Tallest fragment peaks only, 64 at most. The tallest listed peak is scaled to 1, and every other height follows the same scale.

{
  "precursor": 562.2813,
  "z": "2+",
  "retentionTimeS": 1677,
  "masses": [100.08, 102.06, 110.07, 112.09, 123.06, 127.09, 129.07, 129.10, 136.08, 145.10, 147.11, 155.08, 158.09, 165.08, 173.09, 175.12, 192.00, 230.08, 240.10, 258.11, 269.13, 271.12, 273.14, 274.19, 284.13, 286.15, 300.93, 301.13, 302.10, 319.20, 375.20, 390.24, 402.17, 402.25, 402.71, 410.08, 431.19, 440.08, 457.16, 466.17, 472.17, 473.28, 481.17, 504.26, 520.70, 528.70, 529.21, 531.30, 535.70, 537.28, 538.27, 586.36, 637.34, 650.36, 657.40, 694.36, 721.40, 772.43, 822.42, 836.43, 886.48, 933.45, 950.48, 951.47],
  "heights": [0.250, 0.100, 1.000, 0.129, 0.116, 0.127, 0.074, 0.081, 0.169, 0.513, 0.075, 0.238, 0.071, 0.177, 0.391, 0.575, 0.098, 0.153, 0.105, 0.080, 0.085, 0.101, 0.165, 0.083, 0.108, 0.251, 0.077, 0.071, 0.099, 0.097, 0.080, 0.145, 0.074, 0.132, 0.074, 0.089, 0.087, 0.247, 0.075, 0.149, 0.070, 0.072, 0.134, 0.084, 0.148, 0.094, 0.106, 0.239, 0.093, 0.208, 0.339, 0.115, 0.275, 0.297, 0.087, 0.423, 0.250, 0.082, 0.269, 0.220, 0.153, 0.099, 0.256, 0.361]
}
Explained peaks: y1 175.12; a2 145.10; y5 694.36; b2 173.09; y7 951.47; y6 822.42; y4 531.30; b2-H2O 155.08; Imm-Y 136.08; y3 402.25; Imm-R-NH3 112.09; b3-H2O 284.13; Imm-E 102.06; y7-H2O 933.45; y2 274.19; y6-H2O²⁺ 402.71; y1-NH3 158.09
Proposed peptides:
1. ATEQYEQVR: 0.99
Modifications: none
Matched intensity: 35%
Bond coverage: 7 of 8
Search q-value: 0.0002
Precursor neutral mass: 1122.548 Da
Order not shown by the fragments: A1-T2
Likely interfering peptide: ATNDALM[Oxidation]ATAK/2 at m/z 561.78, with y1 147.11; y3 319.20; y4 390.24; b4 402.17; y5 537.28; y6 650.36; y7 721.40; y8 836.43; y9 950.48

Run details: Sample details: material: bacterial cells; medium: meat simulation medium; time: exponential growth phase. The digest was prepared with trypsin. Instrument: Q Exactive HF-X, HCD.